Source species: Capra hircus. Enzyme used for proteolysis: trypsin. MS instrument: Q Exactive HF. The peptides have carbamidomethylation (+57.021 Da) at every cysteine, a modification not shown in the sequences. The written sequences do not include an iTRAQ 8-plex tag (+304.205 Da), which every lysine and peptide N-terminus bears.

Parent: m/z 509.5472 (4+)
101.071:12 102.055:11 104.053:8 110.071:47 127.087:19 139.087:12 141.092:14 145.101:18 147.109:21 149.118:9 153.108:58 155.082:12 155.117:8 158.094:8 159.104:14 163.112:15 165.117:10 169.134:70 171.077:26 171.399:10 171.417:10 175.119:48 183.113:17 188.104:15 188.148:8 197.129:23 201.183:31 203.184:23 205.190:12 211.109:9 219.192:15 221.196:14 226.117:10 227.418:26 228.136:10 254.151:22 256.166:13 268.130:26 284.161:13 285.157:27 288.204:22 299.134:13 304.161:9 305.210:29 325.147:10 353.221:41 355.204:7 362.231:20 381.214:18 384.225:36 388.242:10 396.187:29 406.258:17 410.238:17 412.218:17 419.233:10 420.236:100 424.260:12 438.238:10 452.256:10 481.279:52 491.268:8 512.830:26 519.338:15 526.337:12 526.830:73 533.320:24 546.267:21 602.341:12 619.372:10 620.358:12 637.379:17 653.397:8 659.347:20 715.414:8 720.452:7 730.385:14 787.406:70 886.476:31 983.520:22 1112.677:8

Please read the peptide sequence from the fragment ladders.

A precursor at m/z 509.5472 with charge 4+ means a neutral mass of 2034.160 Da.

y series, read from the C-terminus, beginning at water plus a proton (19.018):
y1 175.119: +156.101 = R
y2 304.161: +129.042 = E
y4 546.267: +242.106 = maybe N + Q; order not shown
y5 659.347: +113.080 = L/I
y6 730.385: +71.038 = A
y7 787.406: +57.021 = G
y8 886.476: +99.070 = V
y9 983.520: +97.044 = P
Gap between the last y ion and the whole peptide (MH+): 1051.65 = a stretch that the mass alone does not identify

Stepping through the b ions from the N-terminus, beginning from a proton (1.007):
b1 420.236: +419.229 = D with the terminal +304.21
b2 533.320: +113.084 = L/I
b3 620.358: +87.038 = S

Across the two ladders, b 620.358 to the complement of y 983.520: 432.30 = K(+304.21)

Combined: DLSKPVGAL(242.106 Da)ER. These steps give only the mass of each gap. Any L could be I.

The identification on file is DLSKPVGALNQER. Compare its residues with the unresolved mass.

242.106: NQ, 242.102 by calculation
Peptide mass: 2034.168 Da (calculated).

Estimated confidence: 0.99
Peak assignments: y1 (175.119) | y2 (304.161) | y4 (546.267) | y5 (659.347) | y6 (730.385) | y7 (787.406) | y8 (886.476) | y9 (983.520) | b1 (420.236) | b2 (533.320) | b3 (620.358) | b4++ (526.830) | b7++ (653.397) | y1-NH3 (158.094) | b3-H2O (602.341) | int VGA (228.136) | int PVG (254.151) | imm Q (101.071) | imm E (102.055) | cleaved tag (305.210)